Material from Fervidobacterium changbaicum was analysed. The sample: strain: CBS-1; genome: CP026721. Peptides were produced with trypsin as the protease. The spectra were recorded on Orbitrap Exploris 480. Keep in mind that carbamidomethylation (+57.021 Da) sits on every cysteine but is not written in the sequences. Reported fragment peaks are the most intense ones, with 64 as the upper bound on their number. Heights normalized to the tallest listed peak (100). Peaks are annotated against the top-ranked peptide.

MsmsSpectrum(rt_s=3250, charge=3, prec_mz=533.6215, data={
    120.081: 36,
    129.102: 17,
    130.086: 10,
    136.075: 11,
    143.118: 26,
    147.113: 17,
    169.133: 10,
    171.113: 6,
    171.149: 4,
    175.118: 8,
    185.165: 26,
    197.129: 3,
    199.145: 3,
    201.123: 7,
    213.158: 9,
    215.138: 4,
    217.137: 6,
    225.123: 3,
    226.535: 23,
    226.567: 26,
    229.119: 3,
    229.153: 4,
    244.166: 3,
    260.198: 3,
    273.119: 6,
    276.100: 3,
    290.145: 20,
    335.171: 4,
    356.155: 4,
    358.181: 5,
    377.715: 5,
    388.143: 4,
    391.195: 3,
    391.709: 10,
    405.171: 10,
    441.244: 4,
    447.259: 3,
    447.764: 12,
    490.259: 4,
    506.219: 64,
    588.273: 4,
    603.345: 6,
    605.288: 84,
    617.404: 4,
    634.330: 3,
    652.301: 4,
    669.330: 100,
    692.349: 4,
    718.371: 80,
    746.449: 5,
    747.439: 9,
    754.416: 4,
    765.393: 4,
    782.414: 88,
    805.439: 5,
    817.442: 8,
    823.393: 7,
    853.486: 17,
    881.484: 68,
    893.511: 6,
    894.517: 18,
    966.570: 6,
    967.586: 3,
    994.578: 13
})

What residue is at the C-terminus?
It is aspartate (D).

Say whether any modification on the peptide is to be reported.
No modification to report.

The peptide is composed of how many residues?
The peptide is 14 residues long.

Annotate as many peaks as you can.
y2+ = 290.145, y3+ = 405.171, y4+ = 506.219, y5+ = 605.288, y6+ = 718.371, y7+ = 817.442, b3+ = 358.181, b6+ = 669.330, b6++ = 335.171, b7+ = 782.414, b7++ = 391.709, b8+ = 881.484, b8++ = 441.244, y2-NH3+ = 273.119, y3-NH3+ = 388.143, b6-NH3+ = 652.301, b7-NH3+ = 765.393, a7+ = 754.416, a8+ = 853.486, internal PV-CO = 169.133, internal LV-CO = 185.165, internal PV = 197.129, internal VT = 201.123, internal LV = 213.158, internal DL = 229.119

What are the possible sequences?
NSRPVDLVIVTDRD
Match confidence: very high, 99%